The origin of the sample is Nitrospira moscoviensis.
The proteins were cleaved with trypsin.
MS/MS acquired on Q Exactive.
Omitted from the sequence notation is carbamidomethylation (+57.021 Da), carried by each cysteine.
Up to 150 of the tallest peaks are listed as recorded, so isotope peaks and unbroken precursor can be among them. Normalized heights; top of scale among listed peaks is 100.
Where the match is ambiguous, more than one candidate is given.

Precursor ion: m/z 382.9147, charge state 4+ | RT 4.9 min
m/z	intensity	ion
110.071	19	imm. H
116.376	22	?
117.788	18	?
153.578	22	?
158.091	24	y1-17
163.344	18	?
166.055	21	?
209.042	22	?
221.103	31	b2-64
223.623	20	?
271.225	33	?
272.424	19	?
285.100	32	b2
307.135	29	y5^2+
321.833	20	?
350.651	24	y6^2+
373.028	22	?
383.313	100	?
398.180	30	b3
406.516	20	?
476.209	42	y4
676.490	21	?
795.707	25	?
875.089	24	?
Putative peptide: M(ox)HLETGGSSHDEGR
Confidence: 90%
Lower-ranked matches: none found
Mods: oxidation on M1
Chemical formula: C59H93N21O25S
Mass error: -4.9 ppm
Intensity explained: 35%
Protein match: Uncharacterized protein (NITMOv2_1768, A0A0K2GB67)
Taxon: Nitrospira moscoviensis
Neutral mass: 1527.630 Da
Order not fixed by the main ion series: M1-H2, E4-S8, D11-R14